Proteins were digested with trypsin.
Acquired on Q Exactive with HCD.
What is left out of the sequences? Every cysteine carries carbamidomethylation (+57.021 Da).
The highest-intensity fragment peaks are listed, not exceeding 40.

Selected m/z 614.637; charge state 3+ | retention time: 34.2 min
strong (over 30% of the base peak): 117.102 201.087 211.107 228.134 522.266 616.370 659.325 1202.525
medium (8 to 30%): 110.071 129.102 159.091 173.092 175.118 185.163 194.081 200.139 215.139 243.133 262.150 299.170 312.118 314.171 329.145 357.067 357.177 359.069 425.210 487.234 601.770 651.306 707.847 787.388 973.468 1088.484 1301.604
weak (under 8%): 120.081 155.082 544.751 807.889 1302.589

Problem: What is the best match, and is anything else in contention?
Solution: VQAELVNDWQHPYSR
Match probability: 0.99

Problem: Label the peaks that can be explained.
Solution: 522.266 = y(4), 228.134 = b(2), 659.325 = y(5), 201.087 = internal AE, 1202.525 = y(9), 211.107 = b(2)-NH3, 175.118 = y(1), 314.171 = internal AEL, 787.388 = y(6), 973.468 = y(7), 159.091 = W immonium, 110.071 = H immonium, 601.770 = y(9)²⁺, 651.306 = y(10)²⁺, 425.210 = y(3), 299.170 = b(3), 1088.484 = y(8), 707.847 = y(11)²⁺, 329.145 = internal QAE, 215.139 = internal EL-CO, 243.133 = internal EL, 1301.604 = y(10), 487.234 = y(7)²⁺, 200.139 = a(2), 173.092 = internal AE-CO, 262.150 = y(2), 807.889 = y(13)²⁺, 544.751 = y(8)²⁺

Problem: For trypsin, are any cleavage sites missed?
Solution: No missed cleavages.